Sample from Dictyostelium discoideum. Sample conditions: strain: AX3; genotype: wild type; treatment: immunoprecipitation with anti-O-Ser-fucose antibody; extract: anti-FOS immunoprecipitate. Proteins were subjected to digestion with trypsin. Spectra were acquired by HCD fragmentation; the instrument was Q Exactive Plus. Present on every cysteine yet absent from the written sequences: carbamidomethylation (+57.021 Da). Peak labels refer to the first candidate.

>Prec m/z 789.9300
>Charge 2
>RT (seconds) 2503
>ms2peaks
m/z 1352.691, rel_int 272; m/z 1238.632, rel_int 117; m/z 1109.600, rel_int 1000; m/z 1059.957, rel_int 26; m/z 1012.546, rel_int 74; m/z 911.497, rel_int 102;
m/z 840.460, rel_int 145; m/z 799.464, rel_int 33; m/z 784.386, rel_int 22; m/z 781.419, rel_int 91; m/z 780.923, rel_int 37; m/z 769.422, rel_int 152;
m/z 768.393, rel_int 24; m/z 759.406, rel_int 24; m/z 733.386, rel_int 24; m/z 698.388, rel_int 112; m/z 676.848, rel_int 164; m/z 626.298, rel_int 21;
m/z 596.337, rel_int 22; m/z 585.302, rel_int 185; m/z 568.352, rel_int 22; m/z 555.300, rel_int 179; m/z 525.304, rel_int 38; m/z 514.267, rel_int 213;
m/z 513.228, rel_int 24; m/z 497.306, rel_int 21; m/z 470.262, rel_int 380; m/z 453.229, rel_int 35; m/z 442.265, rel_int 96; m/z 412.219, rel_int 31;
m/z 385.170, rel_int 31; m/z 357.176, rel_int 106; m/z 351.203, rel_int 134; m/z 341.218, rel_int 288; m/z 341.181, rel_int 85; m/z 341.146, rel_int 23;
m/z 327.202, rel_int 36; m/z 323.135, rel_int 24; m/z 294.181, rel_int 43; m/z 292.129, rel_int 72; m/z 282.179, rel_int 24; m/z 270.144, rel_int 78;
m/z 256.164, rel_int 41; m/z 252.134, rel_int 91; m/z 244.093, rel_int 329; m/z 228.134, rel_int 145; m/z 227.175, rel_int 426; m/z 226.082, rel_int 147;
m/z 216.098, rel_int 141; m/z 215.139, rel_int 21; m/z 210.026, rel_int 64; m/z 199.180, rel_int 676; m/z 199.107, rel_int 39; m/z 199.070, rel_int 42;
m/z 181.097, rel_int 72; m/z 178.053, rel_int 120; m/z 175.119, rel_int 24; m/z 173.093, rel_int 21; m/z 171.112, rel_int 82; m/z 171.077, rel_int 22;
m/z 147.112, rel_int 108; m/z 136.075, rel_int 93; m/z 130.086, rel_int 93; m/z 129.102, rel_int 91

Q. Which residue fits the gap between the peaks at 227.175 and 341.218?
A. The separation is 114.043, consistent with asparagine (N) at residue mass 114.043.

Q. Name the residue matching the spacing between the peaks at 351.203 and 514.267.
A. The separation is 163.064, consistent with tyrosine (Y) at residue mass 163.063.

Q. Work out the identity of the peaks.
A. [(147.112, "y1 +K"), (294.181, "y2 +F"), (351.203, "y3 +G"), (514.267, "y4 +Y"), (585.302, "y5 +A"), (698.388, "y6 +L"), (769.422, "y7 +A"), (840.460, "y8 +A"), (911.497, "y9 +A"), (1012.546, "y10 +T"), (1109.600, "y11 +P"), (555.300, "y11++"), (1238.632, "y12 +E"), (1352.691, "y13 +N"), (676.848, "y13++"), (733.386, "y14++ +I"), (227.175, "b2 +II"), (341.218, "b3 +N"), (470.262, "b4 +E"), (129.102, "y1-H2O"), (130.086, "y1-NH3"), (412.219, "y8-NH3++"), (453.229, "b4-NH3"), (199.180, "a2"), (442.265, "a4"), (780.923, "parent-H2O++"), (781.419, "parent-NH3++"), (171.112, "internal PT-CO"), (173.093, "internal TA"), (181.097, "internal PT-H2O"), (199.107, "internal PT"), (216.098, "internal NE-CO"), (226.082, "internal NE-H2O"), (228.134, "internal IN"), (244.093, "internal NE"), (252.134, "internal PTA-H2O"), (256.164, "internal AAL"), (270.144, "internal PTA"), (292.129, "internal AYG"), (323.135, "internal NEP-H2O"), (327.202, "internal AAAL"), (341.146, "internal NEP"), (341.181, "internal PTAA"), (357.176, "internal INE"), (525.304, "internal PTAAAL"), (136.075, "imm Y")]

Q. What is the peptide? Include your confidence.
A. IINEPTAAALAYGFK (prob. 0.99)

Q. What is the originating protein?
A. Heat shock 70 kDa protein, mitochondrial (mhsp70, Q8I0H7), residues 196 to 210.

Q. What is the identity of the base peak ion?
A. Identity of m/z 1109.600: y11 - the last 11 residues (PTAAALAYGFK), charge 1+.

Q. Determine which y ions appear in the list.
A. y1, y2, y3, y4, y5, y6, y7, y8, y9, y10, y11, y12, y13 and y14.

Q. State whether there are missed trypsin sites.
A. None were missed.